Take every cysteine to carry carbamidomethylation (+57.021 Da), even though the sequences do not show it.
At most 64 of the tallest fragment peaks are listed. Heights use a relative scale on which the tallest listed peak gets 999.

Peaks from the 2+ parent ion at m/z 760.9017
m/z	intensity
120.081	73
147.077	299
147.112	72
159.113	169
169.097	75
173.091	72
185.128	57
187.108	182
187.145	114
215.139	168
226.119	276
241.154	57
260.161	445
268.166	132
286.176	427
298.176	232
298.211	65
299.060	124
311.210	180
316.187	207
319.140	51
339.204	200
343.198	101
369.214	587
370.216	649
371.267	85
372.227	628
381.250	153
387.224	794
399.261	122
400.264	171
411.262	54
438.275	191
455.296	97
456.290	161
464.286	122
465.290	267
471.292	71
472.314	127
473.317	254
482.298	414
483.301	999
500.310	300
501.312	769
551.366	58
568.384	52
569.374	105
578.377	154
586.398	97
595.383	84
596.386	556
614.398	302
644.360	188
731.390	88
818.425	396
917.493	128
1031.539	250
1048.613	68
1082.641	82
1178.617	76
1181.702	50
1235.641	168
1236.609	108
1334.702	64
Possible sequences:
1. SVVGFNVSSPESALK | 0.99
Modifications: none
Monoisotopic mass: 1519.7882 Da
Precursor mass error: +0.4 ppm
Explained intensity: 19%
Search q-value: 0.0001
Protein match: Midasin (LOC113494871, A0A7E5VLK3)
Residues: 525-539
Organism: Trichoplusia ni
Matched peaks:
120.081	73	imm. F
147.077	299	unassigned
147.112	72	y1
159.113	169	a2
169.097	75	b2-H2O
173.091	72	unassigned
185.128	57	unassigned
187.108	182	b2
187.145	114	unassigned
215.139	168	unassigned
226.119	276	unassigned
241.154	57	unassigned
260.161	445	unassigned
268.166	132	b3-H2O
286.176	427	b3
298.176	232	unassigned
298.211	65	unassigned
299.060	124	unassigned
311.210	180	unassigned
316.187	207	unassigned
319.140	51	unassigned
339.204	200	unassigned
343.198	101	b4
369.214	587	unassigned
370.216	649	unassigned
371.267	85	unassigned
372.227	628	unassigned
381.250	153	unassigned
387.224	794	unassigned
399.261	122	unassigned
400.264	171	unassigned
411.262	54	unassigned
438.275	191	unassigned
455.296	97	unassigned
456.290	161	unassigned
464.286	122	unassigned
465.290	267	unassigned
471.292	71	unassigned
472.314	127	unassigned
473.317	254	unassigned
482.298	414	unassigned
483.301	999	unassigned
500.310	300	unassigned
501.312	769	unassigned
551.366	58	unassigned
568.384	52	unassigned
569.374	105	unassigned
578.377	154	unassigned
586.398	97	unassigned
595.383	84	unassigned
596.386	556	unassigned
614.398	302	unassigned
644.360	188	y6
731.390	88	y7
818.425	396	y8
917.493	128	y9
1031.539	250	y10
1048.613	68	unassigned
1082.641	82	unassigned
1178.617	76	y11
1181.702	50	unassigned
1235.641	168	y12
1236.609	108	unassigned
1334.702	64	y13

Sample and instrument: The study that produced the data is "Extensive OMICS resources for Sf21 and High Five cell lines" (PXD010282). The study's record names Spodoptera frugiperda and Trichoplusia ni. Sample conditions: strain: High Five; material: cells; extract: tryptic peptides, high pH reversed-phase prefractionated; method: MaxQuant Andromeda peak list, HCD FTMS. Digestion of the proteins employed trypsin. Peaks come from MaxQuant's processed lists, in which most multiply charged fragments are given as 1+.